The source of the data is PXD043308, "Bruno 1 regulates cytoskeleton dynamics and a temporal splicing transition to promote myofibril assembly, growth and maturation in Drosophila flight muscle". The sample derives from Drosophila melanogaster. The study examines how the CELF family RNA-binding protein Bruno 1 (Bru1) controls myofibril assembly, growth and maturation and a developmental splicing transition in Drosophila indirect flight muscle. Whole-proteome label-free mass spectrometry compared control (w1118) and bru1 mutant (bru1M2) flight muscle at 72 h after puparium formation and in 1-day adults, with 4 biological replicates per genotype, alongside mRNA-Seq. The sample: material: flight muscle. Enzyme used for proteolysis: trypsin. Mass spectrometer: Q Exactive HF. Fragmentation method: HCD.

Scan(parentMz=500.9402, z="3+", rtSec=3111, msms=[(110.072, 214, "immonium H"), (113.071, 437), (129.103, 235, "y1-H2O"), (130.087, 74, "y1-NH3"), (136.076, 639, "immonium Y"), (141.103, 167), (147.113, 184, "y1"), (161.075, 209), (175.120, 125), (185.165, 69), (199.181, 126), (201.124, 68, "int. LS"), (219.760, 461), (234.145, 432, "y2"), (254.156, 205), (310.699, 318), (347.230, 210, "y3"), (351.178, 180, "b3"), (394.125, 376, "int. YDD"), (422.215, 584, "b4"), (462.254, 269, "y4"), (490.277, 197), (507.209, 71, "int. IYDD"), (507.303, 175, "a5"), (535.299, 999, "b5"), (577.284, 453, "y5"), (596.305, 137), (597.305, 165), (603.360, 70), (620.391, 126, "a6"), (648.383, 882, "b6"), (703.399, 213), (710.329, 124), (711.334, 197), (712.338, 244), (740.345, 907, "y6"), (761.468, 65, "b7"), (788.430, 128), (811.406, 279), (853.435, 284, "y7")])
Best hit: GK(+27.99)HALIIYDDLSK
Match confidence: 75%
Alternatives: (+27.99)-GKHALIIYDDLSK (confidence 10%)
Localization is not certain.
Protein: ATP synthase subunit alpha, mitochondrial (blw, P35381)
Residues: 303-315
Taxon: Drosophila melanogaster